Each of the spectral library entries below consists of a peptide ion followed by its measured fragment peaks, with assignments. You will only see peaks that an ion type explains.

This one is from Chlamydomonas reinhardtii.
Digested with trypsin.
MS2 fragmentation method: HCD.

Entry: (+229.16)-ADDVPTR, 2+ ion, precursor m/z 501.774
<peaks>
112.0867 <6> (imm. R-NH3)
158.0918 <6> (y1-NH3)
171.1120 <4> (internal PT-CO)
175.1182 <39> (y1)
181.0964 <3> (internal PT-H2O)
199.1070 <7> (internal PT)
230.1692 <19> (whole tag)
259.1384 <5> (y2-NH3)
273.2112 <3> (a1)
276.1653 <1> (y2)
301.2056 <5> (b1)
356.1915 <21> (y3-NH3)
373.2177 <13> (y3)
416.2323 <18> (b2)
455.2595 <4> (y4-NH3)
472.2856 <71> (y4)
492.7663 <3> (parent-H2O^2)
531.2590 <100> (b3)
587.3124 <17> (y5)
602.3323 <5> (a4)
630.3271 <32> (b4)
702.3365 <3> (y6)
727.3803 <3> (b5)
</peaks>
Probability: 99%

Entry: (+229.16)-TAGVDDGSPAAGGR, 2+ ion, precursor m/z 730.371
<peaks>
112.0867 <4> (imm. R-NH3)
158.0917 <4> (y1-NH3)
175.1187 <16> (y1)
215.1130 <2> (y2-NH3)
230.1695 <39> (whole tag)
240.1329 <7> (internal PAA)
303.2214 <12> (a1)
331.2169 <21> (b1)
343.1710 <8> (y4-NH3)
374.2571 <2> (a2)
402.2536 <9> (b2)
459.2763 <14> (b3)
511.2605 <4> (y6-NH3)
528.2858 <13> (y6)
530.3478 <7> (a4)
558.3419 <12> (b4)
615.3182 <3> (y7)
654.3314 <3> (y8-H2O)
672.3401 <100> (y8)
673.3699 <22> (b5)
721.3625 <4> (parent-H2O^2)
769.3557 <4> (y9-H2O)
787.3665 <34> (y9)
788.3970 <31> (b6)
845.4189 <7> (b7)
902.3926 <9> (y10)
904.4526 <9> (a8)
914.4393 <12> (b8-H2O)
932.4509 <17> (b8)
1058.4830 <9> (y12)
1072.5460 <4> (a10)
1100.5367 <4> (b10)
1129.5186 <16> (y13)
</peaks>
Probability: 99%

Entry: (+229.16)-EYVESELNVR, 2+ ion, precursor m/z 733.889
<peaks>
112.0867 <14> (imm. R-NH3)
136.0751 <17> (imm. Y)
158.0918 <17> (y1-NH3)
175.1183 <69> (y1)
186.1230 <9> (internal NV-CO)
199.0706 <7> (internal ES-H2O)
214.1178 <3> (internal NV)
217.0810 <10> (internal ES)
228.1334 <8> (internal LN)
230.1691 <100> (whole tag)
243.1334 <3> (internal EL)
257.1597 <4> (y2-NH3)
274.1862 <9> (y2)
331.2166 <24> (a1)
359.2113 <45> (b1)
371.2021 <10> (y3-NH3)
494.2794 <9> (a2)
501.3125 <24> (y4)
522.2750 <32> (b2)
593.3472 <4> (a3)
621.3413 <25> (b3)
630.3571 <3> (y5)
717.3851 <26> (y6)
750.3834 <35> (b4)
809.4218 <3> (a5)
819.4072 <11> (b5-H2O)
837.4158 <14> (b5)
846.4254 <15> (y7)
938.4635 <11> (a6)
945.5043 <16> (y8)
948.4470 <9> (b6-H2O)
966.4561 <46> (b6)
1079.5409 <17> (b7)
1108.5585 <36> (y9)
1193.5869 <14> (b8)
</peaks>
Probability: 99%

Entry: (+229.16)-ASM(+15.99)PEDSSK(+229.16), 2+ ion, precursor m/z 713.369
<peaks>
230.1695 <23> (whole tag)
273.2119 <5> (a1)
301.2066 <12> (b1)
360.2437 <5> (a2)
376.2744 <3> (y1)
388.2379 <11> (b2)
463.3063 <2> (y2)
471.2753 <8> (b3-CH4SO)
535.2731 <5> (b3)
550.3379 <18> (y3)
665.3658 <3> (y4)
681.3676 <100> (parent-CH4SO^2)
697.3676 <2> (b5-CH4SO)
812.3975 <14> (b6-CH4SO)
876.3928 <1> (b6)
891.4605 <14> (y6)
974.4984 <2> (y7-CH4SO)
1061.5284 <5> (y8-CH4SO)
</peaks>
Probability: 99%

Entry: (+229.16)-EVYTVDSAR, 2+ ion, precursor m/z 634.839
<peaks>
112.0868 <4> (imm. R-NH3)
136.0752 <9> (imm. Y)
158.0919 <15> (y1-NH3)
159.0759 <4> (internal SA)
175.1185 <40> (y1)
229.1289 <5> (y2-NH3)
230.1695 <47> (whole tag)
246.1550 <5> (y2)
331.2166 <13> (a1)
333.1870 <100> (y3)
359.2114 <30> (b1)
430.2845 <6> (a2)
448.2140 <23> (y4)
458.2797 <21> (b2)
621.3425 <15> (b3)
648.3316 <3> (y6)
704.3784 <5> (b4-H2O)
722.3915 <23> (b4)
821.4577 <5> (b5)
910.4574 <11> (y8)
936.4863 <20> (b6)
</peaks>
Probability: 99%

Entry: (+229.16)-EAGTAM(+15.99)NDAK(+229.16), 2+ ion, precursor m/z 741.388
<peaks>
230.1693 <21> (whole tag)
331.2167 <7> (a1)
359.2112 <15> (b1)
376.2745 <7> (y1)
402.2521 <3> (a2)
430.2478 <6> (b2)
447.3111 <28> (y2)
487.2695 <4> (b3)
560.3210 <3> (a4)
562.3377 <2> (y3)
588.3179 <6> (b4)
631.3586 <2> (a5)
659.3535 <7> (b5)
676.3793 <4> (y4)
709.3854 <100> (parent-CH4SO^2)
732.3804 <2> (parent-H2O^2)
759.4176 <6> (y5-CH4SO)
830.4539 <3> (y6-CH4SO)
856.4321 <3> (b7-CH4SO)
971.4598 <15> (b8-CH4SO)
988.5211 <5> (y8-CH4SO)
1035.4570 <1> (b8)
1059.5596 <7> (y9-CH4SO)
</peaks>
Probability: 99%